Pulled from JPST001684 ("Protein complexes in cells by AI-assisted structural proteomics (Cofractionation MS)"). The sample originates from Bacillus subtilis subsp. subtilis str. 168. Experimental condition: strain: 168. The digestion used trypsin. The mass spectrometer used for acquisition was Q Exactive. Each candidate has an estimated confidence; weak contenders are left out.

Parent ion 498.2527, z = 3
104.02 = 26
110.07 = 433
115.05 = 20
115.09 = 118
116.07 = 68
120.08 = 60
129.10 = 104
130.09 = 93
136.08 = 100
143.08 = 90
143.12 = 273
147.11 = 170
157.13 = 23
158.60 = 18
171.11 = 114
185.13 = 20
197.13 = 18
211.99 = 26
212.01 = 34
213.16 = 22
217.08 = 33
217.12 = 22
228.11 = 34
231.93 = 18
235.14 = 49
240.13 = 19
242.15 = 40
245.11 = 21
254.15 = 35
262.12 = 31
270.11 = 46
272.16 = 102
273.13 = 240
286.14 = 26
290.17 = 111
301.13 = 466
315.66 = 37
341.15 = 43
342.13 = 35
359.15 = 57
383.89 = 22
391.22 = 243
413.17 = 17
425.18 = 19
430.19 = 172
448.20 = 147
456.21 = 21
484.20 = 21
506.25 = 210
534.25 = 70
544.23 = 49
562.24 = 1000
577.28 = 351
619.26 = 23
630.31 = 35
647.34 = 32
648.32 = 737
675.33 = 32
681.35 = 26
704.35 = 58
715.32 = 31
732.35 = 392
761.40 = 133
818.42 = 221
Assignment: HYFNIGIAADTE(me)K
Match confidence: 0.90
Backbone bonds with an ion: 11 of 12 | Protein's organism: Bacillus subtilis | Precursor neutral mass: 1491.736 Da
Annotation:
Imm-H 110.07
int AA-CO 115.09
Imm-F 120.08
y1-H2O 129.10
y1-NH3 130.09
Imm-Y 136.08
int AA 143.08
int IG-CO 143.12
y1 147.11
int IA-CO 157.13
int IG 171.11
int IA 185.13
int DT 217.08
int GIA 242.15
y4-NH3(2+) 245.11
y2-H2O 272.16
a2 273.13
y2 290.17
b2 301.13
y6-H2O(2+) 315.66
int AADT 359.15
y3 391.22
int YFN 425.18
b3-H2O 430.19
b3 448.20
y4 506.25
a4 534.25
b4-H2O 544.23
b4 562.24
y5 577.28
y6-H2O 630.31
y6 648.32
b5 675.33
a6 704.35
b6-NH3 715.32
b6 732.35
y7 761.40
y8 818.42